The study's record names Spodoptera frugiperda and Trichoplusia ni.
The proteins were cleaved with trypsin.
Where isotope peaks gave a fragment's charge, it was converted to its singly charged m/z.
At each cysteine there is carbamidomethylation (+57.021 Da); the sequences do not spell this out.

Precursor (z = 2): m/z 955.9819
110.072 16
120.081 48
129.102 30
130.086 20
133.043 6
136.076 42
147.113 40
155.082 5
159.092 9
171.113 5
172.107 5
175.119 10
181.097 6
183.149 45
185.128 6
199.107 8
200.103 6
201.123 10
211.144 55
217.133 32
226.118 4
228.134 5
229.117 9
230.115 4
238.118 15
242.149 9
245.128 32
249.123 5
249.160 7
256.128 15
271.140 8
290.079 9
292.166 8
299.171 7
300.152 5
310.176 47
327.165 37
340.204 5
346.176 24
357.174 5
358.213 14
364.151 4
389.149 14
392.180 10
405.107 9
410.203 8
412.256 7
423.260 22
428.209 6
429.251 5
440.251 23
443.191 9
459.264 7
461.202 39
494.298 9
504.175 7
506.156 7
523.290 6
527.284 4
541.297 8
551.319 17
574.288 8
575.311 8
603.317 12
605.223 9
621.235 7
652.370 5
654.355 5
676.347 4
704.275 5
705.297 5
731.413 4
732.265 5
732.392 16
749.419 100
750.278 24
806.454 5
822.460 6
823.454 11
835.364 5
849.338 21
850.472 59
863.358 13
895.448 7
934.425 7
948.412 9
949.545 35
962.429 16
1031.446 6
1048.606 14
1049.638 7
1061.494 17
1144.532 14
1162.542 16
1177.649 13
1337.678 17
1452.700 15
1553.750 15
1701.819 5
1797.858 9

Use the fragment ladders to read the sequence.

The neutral mass calculated from the precursor m/z 955.9819 and charge 2+ is 1909.949 Da.

The y series is read from the C-terminus and starts from water plus a proton (19.018):
y1 147.113: +128.095 = K
y2 310.176: +163.063 = Y
y3 423.260: +113.084 = L/I
y4 494.298: +71.038 = A
y5 551.319: +57.021 = G
y6 652.370: +101.051 = T
y7 749.419: +97.049 = P
y8 850.472: +101.053 = T
y9 949.545: +99.073 = V
y10 1048.606: +99.061 = V
y11 1177.649: +129.043 = E
y12 1337.678: +160.029 = C(+57.02)
y13 1452.700: +115.022 = D
y14 1553.750: +101.050 = T
y16 1797.858: +244.108 = a gap, perhaps F + P, or L/I + M, or M(+15.99) + P
Last y ion to whole peptide (MH+): 113.10 = L/I

The b series goes from the N-terminus, and its starting value is a proton (1.007):
b2 211.144: +210.137 = a gap, perhaps L/I + P
b3 358.213: +147.069 = F
b4 459.264: +101.051 = T
b5 574.288: +115.024 = D
b7 863.358: +289.070 = a gap, perhaps C(+57.02) + E
b8 962.429: +99.071 = V
b9 1061.494: +99.065 = V
b10 1162.542: +101.048 = T

Given the precursor mass, the b ion at 211.144 and the y ion at 1797.858 break bonds that are 97.04 apart: P

Peptide: LPFTDCEVVTPTGALYK | calculated mass: 1909.950 Da. The mass differences alone cannot distinguish L from I.

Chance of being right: 0.99
Matched peaks:
147.113  y1
310.176  y2
423.260  y3
494.298  y4
551.319  y5
652.370  y6
749.419  y7
850.472  y8
949.545  y9
1048.606  y10
1177.649  y11
1337.678  y12
1452.700  y13
1553.750  y14
1797.858  y16
211.144  b2
358.213  b3
459.264  b4
574.288  b5
863.358  b7
962.429  b8
1061.494  b9
1162.542  b10
129.102  y1-H2O
130.086  y1-NH3
292.166  y2-H2O
731.413  y7-H2O
732.392  y7-NH3
340.204  b3-H2O
1144.532  b10-H2O
183.149  a2
835.364  a7
171.113  internal TP-CO
181.097  internal TP-H2O
185.128  internal AL
199.107  internal TP
201.123  internal VT
217.133  internal PF-CO
229.117  internal EV
230.115  internal TGA
238.118  internal PTG-H2O
242.149  internal GAL
245.128  internal PF
249.123  internal FT
256.128  internal PTG
290.079  internal CE
327.165  internal PTGA
346.176  internal PFT
357.174  internal TPTG
364.151  internal FTD
389.149  internal CEV
405.107  internal DCE
440.251  internal PTGAL
461.202  internal PFTD
504.175  internal DCEV
506.156  internal TDCE
603.317  internal PTGALY
621.235  internal PFTDC
750.278  internal PFTDCE
120.081  imm F
133.043  imm C(cam)
136.076  imm Y